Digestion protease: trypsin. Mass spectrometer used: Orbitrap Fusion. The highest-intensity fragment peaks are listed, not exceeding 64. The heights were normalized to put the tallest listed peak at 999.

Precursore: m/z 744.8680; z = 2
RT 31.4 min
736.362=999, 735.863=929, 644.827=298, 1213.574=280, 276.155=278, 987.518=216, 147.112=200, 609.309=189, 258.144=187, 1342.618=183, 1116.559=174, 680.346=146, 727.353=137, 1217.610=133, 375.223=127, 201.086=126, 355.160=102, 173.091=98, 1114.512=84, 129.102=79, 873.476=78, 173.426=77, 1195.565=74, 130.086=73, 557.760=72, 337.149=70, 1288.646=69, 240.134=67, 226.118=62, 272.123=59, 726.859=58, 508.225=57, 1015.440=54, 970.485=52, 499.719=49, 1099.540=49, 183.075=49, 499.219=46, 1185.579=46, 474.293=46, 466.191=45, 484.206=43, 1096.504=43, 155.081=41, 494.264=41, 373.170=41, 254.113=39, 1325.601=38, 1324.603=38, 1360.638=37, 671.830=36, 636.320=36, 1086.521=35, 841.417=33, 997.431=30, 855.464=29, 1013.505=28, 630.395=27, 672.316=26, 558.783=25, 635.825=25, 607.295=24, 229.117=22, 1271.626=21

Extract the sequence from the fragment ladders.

From precursor m/z 744.8680 and charge 2+, the neutral mass comes to 1487.721 Da.

The y ions, taken from the C-terminus, build up from water plus a proton (19.018):
y1 147.112: +128.094 = K
y2 276.155: +129.043 = E
y3 375.223: +99.068 = V
y4 474.293: +99.070 = V
y5 630.395: +156.102 = R
y7 873.476: +243.081 = a gap that could be D + Q, or E + N, or G + W
y8 987.518: +114.042 = N
y9 1116.559: +129.041 = E
y10 1217.610: +101.051 = T
y11 1288.646: +71.036 = A
Between the last y ion and the whole peptide (MH+): 200.08 = a gap that could be A + E

b series read N-terminus first; origin at a proton (1.007):
b2 201.086: +200.079 = a gap that could be A + E, or C + P
b3 272.123: +71.037 = A
b4 373.170: +101.047 = T
b ion 1015.440: +642.270 = an unread stretch
b ion 1114.512: +99.072 = V
b ion 1213.574: +99.062 = V
b ion 1342.618: +129.044 = E
Difference between MH+ less water and the last b ion: 128.10 = K

Combined: [200.079]ATEN[243.081]RVVEK. These steps give only the mass of each gap.

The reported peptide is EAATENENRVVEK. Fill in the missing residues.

200.079: EA, 200.080 by calculation
243.081: EN, 243.086 by calculation
Whole peptide: calculated 1487.722 Da, measured 1487.721.

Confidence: 99%
Fragment assignments: 736.362 prec-H2O++ iso1, 735.863 prec-H2O++, 644.827 y11++, 1213.574 b11, 276.155 y2, 987.518 y8, 147.112 y1, 609.309 y10++, 258.144 y2-H2O, 1342.618 b12, 1116.559 y9, 680.346 y12++, 1217.610 y10, 375.223 y3, 201.086 b2, 355.160 b4-H2O, 173.091 a2, 1114.512 b10, 129.102 y1-H2O, 873.476 y7, 1195.565 b11-H2O, 130.086 y1-NH3, 557.760 b10++, 1288.646 y11, 272.123 b3, 508.225 b9++, 1015.440 b9, 970.485 y8-NH3, 499.719 b9-H2O++ iso1, 1099.540 y9-NH3, 183.075 b2-H2O, 499.219 b9-H2O++, 1185.579 a11, 474.293 y4, 484.206 b5-H2O, 1096.504 b10-H2O, 494.264 y8++, 373.170 b4, 254.113 b3-H2O, 1325.601 b12-NH3, 1324.603 b12-H2O, 671.830 y12-NH3++, 636.320 y11-NH3++, 1086.521 a10, 997.431 b9-H2O, 855.464 y7-H2O, 630.395 y5, 558.783 y9++, 635.825 y11-H2O++, 607.295 b11++, 229.117 int(VE), 1271.626 y11-NH3